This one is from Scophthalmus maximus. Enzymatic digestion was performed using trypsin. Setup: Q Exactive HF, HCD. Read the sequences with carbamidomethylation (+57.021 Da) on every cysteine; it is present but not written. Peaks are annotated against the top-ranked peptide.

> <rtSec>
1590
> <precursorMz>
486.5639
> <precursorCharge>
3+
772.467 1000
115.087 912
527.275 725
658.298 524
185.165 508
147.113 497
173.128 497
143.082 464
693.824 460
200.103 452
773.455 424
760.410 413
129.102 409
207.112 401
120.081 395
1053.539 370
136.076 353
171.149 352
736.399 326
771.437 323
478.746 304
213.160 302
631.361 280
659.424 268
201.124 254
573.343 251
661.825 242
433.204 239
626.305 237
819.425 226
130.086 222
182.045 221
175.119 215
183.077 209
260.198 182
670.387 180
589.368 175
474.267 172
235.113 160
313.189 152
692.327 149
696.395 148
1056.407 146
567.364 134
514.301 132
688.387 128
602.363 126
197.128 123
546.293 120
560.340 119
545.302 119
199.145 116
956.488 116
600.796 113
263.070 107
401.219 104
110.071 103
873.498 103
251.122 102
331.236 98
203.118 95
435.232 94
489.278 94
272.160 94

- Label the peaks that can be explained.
  147.11 → y1
260.20 → y2
331.24 → y3
688.39 → y6
819.43 → y7
956.49 → y8
478.75 → y8++
1053.54 → y9
527.28 → y9++
600.80 → y10++
658.30 → y11++
693.82 → y12++
143.08 → b2
129.10 → y1-H2O
130.09 → y1-NH3
626.31 → y11-CH4SO++
661.83 → y12-CH4SO++
115.09 → a2
110.07 → immonium H

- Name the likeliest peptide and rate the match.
  1. AADM(+15.99)PHMDIEALK	near certain, 99%